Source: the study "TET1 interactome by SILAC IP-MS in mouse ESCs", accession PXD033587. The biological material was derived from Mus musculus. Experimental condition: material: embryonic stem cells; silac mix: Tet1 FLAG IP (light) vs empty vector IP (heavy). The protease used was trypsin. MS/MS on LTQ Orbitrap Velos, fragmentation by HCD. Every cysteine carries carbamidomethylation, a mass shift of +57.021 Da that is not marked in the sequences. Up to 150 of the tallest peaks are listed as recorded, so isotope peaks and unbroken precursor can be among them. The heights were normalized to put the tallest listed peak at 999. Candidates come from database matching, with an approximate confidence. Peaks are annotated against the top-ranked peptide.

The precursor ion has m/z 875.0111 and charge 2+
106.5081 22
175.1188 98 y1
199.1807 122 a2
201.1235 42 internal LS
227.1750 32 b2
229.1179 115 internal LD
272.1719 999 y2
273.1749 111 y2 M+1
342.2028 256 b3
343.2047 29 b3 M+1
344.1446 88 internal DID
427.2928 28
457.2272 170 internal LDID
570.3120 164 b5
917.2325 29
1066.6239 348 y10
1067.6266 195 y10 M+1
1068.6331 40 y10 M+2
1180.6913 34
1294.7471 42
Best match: ILDIDIPLSVGILDPR
Posterior probability: 0.90
Lower-ranked matches: n/a
Theoretical neutral mass: 1748.0084 Da; Bonds covered: 6 of 15; Species: Mus musculus; Neutral mass: 1748.008 Da; Residues whose order the peaks leave open: I4-D5, P7-D14